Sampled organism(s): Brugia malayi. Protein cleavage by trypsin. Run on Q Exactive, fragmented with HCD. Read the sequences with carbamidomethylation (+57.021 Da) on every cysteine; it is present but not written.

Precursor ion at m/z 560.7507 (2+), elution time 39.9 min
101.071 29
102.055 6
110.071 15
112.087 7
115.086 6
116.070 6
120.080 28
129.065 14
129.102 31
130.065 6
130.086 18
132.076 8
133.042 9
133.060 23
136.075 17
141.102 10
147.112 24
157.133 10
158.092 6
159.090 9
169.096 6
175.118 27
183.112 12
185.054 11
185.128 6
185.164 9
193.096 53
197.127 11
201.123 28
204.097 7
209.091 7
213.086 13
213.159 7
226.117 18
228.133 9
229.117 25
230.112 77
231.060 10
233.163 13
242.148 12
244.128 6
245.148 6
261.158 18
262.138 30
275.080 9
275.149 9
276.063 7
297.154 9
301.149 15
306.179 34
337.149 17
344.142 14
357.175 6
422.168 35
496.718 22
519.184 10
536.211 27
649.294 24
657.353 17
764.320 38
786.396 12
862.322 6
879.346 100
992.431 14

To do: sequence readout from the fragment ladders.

The precursor ion (m/z 560.7507, charge 2+) has a neutral mass of 1119.487 Da.

y series, read from the C-terminus, beginning at water plus a proton (19.018):
y1 147.112: +128.094 = K
y2 262.138: +115.026 = D
y3 422.168: +160.030 = C(+57.02)
y4 536.211: +114.043 = N
y5 649.294: +113.083 = L/I
y6 764.320: +115.026 = D
y7 879.346: +115.026 = D
y8 992.431: +113.085 = L/I
Last y ion to whole peptide (MH+): 128.06 = a gap that fits Q, or A + G (order open)

With a proton (1.007) as the starting point, the b ladder from the N-terminus reads:
b 129.065: +128.058 = a gap that fits Q, or A + G (order open)
b 242.148: +113.083 = L/I
b 357.175: +115.027 = D

Combined: [gap 128.058]LDDLNCDK. These steps give only the mass of each gap. Any L could be I.

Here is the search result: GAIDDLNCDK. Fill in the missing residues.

- GA: calculated 128.059, observed 128.058
Whole peptide: calculated 1119.487 Da, measured 1119.487.

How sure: firm, 99%
Peak assignments: a2 101.07, b2 129.07, y1-H2O 129.10, y1-NH3 130.09, C(cam) immonium 133.04, y1 147.11, b3 242.15, y2-H2O 244.13, y2 262.14, int IDD 344.14, b4 357.18, y3 422.17, y8++ 496.72, y4-NH3 519.18, y4 536.21, y5 649.29, y6 764.32, y7-NH3 862.32, y7 879.35, y8 992.43